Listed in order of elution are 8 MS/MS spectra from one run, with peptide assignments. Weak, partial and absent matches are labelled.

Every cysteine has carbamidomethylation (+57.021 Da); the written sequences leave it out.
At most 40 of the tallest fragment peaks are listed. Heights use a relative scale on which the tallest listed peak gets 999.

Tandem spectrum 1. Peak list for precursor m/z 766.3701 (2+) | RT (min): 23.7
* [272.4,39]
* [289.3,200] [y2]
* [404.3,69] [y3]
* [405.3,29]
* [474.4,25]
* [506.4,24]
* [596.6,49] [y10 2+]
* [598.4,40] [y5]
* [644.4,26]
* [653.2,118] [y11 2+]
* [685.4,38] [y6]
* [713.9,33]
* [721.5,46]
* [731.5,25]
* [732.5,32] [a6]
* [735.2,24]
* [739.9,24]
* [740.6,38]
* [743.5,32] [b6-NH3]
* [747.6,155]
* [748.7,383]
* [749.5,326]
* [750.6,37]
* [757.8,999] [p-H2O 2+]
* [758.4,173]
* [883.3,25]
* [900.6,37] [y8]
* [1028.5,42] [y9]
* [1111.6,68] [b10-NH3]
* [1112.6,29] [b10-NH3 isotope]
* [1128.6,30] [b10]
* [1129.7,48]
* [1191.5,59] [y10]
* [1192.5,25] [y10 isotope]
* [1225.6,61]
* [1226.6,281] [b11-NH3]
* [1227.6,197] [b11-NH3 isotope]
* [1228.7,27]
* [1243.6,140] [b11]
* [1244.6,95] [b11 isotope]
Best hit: QVLYQQSSGHN[+0.9840]NR (98%)
Bond coverage: 8 of 12

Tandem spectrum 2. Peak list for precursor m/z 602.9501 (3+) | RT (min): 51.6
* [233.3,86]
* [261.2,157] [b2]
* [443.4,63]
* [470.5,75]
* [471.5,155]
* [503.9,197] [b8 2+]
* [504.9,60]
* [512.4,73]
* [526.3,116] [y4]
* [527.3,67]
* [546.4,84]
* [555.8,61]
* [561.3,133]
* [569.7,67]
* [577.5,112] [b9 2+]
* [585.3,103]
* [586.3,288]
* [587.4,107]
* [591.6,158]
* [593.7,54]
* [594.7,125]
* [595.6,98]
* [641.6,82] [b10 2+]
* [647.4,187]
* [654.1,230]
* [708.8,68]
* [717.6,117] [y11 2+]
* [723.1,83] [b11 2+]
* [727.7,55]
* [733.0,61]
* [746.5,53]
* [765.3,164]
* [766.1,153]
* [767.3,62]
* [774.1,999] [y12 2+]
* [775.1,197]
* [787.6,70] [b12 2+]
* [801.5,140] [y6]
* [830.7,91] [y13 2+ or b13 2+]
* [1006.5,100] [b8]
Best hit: FLIKN[+0.9840]CNDFQYESK (75%); FLIKNCN[+0.9840]DFQYESK (20%)

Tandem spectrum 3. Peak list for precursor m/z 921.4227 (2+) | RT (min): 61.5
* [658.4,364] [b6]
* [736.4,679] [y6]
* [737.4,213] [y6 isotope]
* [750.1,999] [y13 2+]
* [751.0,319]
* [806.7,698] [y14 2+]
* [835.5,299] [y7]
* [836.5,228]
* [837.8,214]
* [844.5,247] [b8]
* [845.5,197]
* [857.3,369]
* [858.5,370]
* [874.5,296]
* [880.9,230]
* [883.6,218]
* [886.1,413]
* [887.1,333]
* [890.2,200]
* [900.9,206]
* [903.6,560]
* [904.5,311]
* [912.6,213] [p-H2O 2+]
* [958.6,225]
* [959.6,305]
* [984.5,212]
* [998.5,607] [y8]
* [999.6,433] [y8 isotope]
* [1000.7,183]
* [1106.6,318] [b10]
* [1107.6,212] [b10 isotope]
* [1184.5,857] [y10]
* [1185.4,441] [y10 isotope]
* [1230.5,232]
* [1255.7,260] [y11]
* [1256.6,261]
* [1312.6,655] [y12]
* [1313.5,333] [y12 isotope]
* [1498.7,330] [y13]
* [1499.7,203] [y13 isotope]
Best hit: MVIWGAN[+0.9840]AYVTEEDSR (95%)
Bond coverage: 8 of 15

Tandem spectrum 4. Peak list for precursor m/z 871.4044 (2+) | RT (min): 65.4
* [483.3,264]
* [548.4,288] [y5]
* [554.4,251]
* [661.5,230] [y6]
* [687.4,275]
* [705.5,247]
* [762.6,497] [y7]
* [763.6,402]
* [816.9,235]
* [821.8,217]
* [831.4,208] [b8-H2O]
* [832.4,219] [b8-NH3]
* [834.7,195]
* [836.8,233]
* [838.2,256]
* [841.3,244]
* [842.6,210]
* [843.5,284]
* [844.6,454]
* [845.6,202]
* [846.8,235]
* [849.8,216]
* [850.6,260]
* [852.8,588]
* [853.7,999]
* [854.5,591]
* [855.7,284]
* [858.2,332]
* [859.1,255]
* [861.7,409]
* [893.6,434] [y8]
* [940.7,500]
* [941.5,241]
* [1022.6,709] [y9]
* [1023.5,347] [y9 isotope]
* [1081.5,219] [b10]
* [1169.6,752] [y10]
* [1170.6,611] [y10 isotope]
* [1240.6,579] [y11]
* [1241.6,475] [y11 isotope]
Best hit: ESVN[+0.9840]AAFEMTLTEGNK (45%)

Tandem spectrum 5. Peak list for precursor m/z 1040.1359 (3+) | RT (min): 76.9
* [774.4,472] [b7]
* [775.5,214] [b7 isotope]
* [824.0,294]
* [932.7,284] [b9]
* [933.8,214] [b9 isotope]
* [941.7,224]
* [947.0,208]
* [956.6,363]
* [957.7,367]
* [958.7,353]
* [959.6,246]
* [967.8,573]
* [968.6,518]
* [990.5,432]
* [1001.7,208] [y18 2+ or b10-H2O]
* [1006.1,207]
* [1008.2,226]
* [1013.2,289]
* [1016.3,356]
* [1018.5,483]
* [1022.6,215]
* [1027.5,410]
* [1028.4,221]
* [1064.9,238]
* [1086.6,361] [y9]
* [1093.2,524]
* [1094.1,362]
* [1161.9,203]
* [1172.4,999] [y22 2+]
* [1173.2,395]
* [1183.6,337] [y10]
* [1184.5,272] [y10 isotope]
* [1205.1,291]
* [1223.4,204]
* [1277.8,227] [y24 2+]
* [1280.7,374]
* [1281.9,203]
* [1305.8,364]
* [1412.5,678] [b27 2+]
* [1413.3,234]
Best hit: FDPFGPIGTSPSGPN[+0.9840]PDHLPPPGYDDM[+15.9949]YL with an M+1 precursor (65%); FDPFGPIGTSPSGPNPDHLPPPGYDDM[+15.9949]YL with an M+2 precursor (10%)

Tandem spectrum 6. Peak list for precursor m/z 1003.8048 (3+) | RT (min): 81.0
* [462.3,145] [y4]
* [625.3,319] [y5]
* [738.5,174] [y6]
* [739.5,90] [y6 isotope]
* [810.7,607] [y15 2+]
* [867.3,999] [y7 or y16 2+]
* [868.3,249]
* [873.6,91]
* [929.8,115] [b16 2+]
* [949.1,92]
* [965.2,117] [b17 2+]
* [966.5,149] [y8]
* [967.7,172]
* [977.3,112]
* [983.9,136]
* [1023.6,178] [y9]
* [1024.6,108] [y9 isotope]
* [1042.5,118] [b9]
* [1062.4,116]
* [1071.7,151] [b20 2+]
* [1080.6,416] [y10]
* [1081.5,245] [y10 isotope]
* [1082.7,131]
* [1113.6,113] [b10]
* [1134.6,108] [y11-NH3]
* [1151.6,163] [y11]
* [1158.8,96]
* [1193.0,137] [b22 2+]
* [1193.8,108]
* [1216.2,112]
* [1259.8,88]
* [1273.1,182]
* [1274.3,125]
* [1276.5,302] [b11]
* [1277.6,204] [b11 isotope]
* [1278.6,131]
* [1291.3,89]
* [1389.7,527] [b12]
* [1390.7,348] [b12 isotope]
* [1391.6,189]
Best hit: DVDVQIDQEAYLPEEIAGGVEIYN[+0.9840]GDR with an M+1 precursor (85%)
Bond coverage: 12 of 26

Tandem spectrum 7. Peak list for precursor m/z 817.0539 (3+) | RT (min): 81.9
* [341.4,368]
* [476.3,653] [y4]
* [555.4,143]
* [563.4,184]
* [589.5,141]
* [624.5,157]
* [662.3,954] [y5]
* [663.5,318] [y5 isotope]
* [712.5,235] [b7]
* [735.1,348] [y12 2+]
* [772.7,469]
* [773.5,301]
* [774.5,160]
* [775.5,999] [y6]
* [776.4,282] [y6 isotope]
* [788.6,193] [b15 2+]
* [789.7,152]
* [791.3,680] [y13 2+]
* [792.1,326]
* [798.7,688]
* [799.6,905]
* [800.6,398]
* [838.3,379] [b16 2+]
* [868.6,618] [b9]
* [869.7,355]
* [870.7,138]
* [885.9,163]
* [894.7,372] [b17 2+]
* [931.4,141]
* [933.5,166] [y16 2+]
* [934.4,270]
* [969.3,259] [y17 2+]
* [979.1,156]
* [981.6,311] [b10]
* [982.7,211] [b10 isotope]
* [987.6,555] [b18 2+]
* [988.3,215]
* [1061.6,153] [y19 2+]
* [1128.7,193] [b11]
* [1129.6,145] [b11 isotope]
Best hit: DVLGQAQGVLFDCDGVLWN[+0.9840]GER (95%)
Bond coverage: 11 of 21

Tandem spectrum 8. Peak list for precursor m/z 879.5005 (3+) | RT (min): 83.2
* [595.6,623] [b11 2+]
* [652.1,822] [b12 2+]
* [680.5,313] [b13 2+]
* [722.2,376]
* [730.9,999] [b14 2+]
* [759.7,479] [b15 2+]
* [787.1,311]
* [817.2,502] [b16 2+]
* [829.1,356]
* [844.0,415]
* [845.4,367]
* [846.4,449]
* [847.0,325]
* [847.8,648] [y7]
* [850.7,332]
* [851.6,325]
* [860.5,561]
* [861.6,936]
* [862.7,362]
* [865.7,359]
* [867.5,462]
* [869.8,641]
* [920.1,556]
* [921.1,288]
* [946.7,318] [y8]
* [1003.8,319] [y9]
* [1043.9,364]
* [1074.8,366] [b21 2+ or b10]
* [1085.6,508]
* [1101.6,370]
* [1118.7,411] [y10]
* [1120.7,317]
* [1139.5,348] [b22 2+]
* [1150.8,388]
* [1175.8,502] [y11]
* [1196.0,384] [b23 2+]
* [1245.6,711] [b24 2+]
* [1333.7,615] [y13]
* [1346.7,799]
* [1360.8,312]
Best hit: HKIPLDASVLDIGTGN[+0.9840]GVFLVELVK with an M+1 precursor (90%)
Bond coverage: 11 of 24

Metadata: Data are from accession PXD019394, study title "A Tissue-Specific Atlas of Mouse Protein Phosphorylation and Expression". The biological source of the sample is Mus musculus. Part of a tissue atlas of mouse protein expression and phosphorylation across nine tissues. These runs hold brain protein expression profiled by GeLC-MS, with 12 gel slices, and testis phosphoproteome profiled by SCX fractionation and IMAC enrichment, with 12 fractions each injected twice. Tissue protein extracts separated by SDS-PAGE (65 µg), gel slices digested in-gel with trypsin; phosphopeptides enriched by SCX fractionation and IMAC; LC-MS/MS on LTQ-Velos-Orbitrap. The sample: run type: fraction series; material: brain; extract: whole proteome, in-gel tryptic digest; fraction: 10. The protease used was trypsin. Fragmentation was carried out by CID. Fragment masses are of low resolution, good to about 0.5 m/z.